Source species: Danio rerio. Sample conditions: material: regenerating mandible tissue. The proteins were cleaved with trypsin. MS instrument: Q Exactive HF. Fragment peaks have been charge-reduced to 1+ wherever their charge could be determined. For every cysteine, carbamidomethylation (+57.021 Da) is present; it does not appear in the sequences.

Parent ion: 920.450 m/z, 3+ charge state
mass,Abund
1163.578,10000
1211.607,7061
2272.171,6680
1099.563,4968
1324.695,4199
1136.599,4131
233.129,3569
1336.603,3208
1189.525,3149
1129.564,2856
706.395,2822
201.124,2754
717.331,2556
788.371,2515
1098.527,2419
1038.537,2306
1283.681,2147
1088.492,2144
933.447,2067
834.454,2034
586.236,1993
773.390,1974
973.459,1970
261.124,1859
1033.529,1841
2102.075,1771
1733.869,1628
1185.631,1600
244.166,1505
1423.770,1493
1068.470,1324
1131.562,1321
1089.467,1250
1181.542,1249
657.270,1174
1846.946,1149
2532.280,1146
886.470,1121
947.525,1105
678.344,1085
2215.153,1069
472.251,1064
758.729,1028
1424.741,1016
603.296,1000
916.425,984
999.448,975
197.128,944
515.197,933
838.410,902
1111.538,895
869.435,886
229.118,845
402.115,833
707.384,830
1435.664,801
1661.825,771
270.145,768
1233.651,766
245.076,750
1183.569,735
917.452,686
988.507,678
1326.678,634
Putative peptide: EDFLQTQHVIIVFTDGQANMGGNPK
Certainty: firm
Molecular formula: C121H187N33O39S
Intensity explained: 31%
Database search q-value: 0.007
Protein match: Complement factor B isoform X1 (cfb, A0ACD6B6J4)
Location: 367-391
Organism: Danio rerio
Observed mass: 2758.328 Da
Order taken from the database: E1-D2, F3-H8, G21-N23, P24-K25
Peaks accounted for: y2+ (244.17); b2+ (245.08); y5+ (472.25); y6+ (603.30); y7+ (717.33); y8+ (788.37); y9+ (916.43); y10+ (973.46); b8+ (999.45); y11+ (1088.49); b9+ (1098.53); y12+ (1189.53); b10+ (1211.61); b11+ (1324.70); y13+ (1336.60); b12+ (1423.77); y14+ (1435.66); y16+ (1661.83)